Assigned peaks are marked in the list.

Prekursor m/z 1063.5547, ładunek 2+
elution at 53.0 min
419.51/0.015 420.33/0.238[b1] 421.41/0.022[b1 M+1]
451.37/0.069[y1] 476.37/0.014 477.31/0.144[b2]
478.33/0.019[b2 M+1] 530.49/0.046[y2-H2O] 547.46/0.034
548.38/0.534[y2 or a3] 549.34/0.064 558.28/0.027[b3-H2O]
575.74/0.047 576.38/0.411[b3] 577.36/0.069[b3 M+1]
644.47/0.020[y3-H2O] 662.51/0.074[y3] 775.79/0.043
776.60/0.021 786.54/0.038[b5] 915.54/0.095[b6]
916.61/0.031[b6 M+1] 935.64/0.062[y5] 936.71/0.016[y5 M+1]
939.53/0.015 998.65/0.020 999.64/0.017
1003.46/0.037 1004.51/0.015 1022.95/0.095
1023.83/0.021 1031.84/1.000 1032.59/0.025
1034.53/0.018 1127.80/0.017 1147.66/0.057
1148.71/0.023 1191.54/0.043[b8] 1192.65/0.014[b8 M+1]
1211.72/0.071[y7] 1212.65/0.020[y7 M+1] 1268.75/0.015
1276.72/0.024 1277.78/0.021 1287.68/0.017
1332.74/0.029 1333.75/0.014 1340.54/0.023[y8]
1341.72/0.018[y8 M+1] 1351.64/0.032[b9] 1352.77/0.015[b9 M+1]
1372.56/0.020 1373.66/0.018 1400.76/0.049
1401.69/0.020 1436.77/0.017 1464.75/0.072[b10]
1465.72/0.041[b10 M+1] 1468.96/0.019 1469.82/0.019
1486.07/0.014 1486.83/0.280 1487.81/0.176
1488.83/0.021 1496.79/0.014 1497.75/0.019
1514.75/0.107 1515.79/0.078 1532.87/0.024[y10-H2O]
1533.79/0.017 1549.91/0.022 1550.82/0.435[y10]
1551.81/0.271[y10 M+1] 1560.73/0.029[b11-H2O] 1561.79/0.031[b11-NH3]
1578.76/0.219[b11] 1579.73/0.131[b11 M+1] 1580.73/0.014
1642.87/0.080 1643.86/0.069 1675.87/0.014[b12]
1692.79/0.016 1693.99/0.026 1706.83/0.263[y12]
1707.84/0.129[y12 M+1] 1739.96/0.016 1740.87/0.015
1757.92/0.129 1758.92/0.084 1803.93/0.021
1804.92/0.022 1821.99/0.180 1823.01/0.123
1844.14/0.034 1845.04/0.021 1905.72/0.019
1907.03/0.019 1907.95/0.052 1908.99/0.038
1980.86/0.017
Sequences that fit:
  (+304.21)-DGVPLEM(+15.99)EC(+57.02)INPK(+304.21) [99%]
Modifications: an iTRAQ 8-plex tag on the N-terminus, oxidation on M7, carbamidomethylation on C9 and an iTRAQ 8-plex tag on K13
Molecular formula: C77[13C]14H152N22[15N]2O29S2
Theoretical neutral mass: 2125.1009 Da
Mass error: -2.8 ppm
Backbone bonds with an ion: 10 of 12
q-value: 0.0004
Measured neutral mass: 2125.095 Da
Residues the ladder does not order: P4-L5, M7-E8

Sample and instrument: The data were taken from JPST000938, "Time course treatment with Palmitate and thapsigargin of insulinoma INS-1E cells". Source organism: Rattus rattus. Recorded for this sample: material: INS-1E insulinoma cells; strain: INS-1E. For digestion, trypsin was used. MS/MS on LTQ Orbitrap Velos, fragmentation by CID. Fragment tolerance: 0.5 m/z.